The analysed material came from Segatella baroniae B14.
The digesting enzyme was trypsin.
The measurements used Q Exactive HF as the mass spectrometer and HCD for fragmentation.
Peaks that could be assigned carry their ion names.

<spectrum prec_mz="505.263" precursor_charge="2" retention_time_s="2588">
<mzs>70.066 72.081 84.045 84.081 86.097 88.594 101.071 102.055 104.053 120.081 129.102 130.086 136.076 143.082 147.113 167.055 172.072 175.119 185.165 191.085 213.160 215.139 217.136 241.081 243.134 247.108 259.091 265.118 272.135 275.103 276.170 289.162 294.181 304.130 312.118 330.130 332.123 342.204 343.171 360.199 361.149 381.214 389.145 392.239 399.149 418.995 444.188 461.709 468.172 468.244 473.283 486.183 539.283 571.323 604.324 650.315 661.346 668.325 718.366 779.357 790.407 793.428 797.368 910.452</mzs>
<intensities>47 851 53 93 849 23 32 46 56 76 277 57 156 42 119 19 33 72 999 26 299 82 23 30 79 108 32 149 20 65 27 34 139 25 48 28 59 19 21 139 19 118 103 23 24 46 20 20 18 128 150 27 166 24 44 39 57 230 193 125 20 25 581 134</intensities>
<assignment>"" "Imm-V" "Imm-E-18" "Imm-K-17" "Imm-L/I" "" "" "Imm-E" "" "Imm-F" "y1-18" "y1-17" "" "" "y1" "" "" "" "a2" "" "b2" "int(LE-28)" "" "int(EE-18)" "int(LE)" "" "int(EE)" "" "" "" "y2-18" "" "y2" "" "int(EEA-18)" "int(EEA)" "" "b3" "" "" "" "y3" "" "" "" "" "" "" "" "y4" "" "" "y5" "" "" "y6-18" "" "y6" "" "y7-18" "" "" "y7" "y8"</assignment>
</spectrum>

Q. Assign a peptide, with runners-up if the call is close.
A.
1. VLEEASSFK, very high, 99%
Likely also present: EYGGMLANR [z=2] - y1 175.12, y2 289.16, y3 360.20, y4 473.28, y5 604.32, y6 661.35, y7 718.37